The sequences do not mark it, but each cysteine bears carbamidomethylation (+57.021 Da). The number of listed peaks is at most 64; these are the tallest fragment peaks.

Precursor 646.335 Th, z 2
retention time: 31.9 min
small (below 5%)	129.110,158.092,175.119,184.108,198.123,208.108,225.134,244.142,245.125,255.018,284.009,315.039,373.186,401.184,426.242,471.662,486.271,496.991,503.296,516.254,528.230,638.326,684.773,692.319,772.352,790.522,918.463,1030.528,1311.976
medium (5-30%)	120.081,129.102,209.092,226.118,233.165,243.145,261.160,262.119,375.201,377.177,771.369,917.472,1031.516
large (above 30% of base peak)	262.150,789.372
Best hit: LFNKPSIDDSR (0.99)
PTMs: none
Chemical formula: C56H90N16O19
Matched intensity: 77%
Bonds covered: 7 of 10
Protein's organism: Homo sapiens
Precursor neutral mass: 1290.655 Da
Peaks accounted for:
120.081  immonium F
158.092  y1-NH3+
175.119  y1+
233.165  a2+
243.145  b2-H2O+
244.142  y2-H2O+
245.125  y2-NH3+
261.160  b2+
262.119  int FN
262.150  y2+
375.201  b3+
377.177  y3+
486.271  b4-NH3+
503.296  b4+
516.254  y9++
528.230  int PSIDD
692.319  y6+
771.369  y7-H2O+
772.352  y7-NH3+
789.372  y7+
917.472  y8+
1030.528  b9+
1031.516  y9+

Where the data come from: The sample was obtained from Homo sapiens. The digesting enzyme was trypsin. Acquired with HCD fragmentation.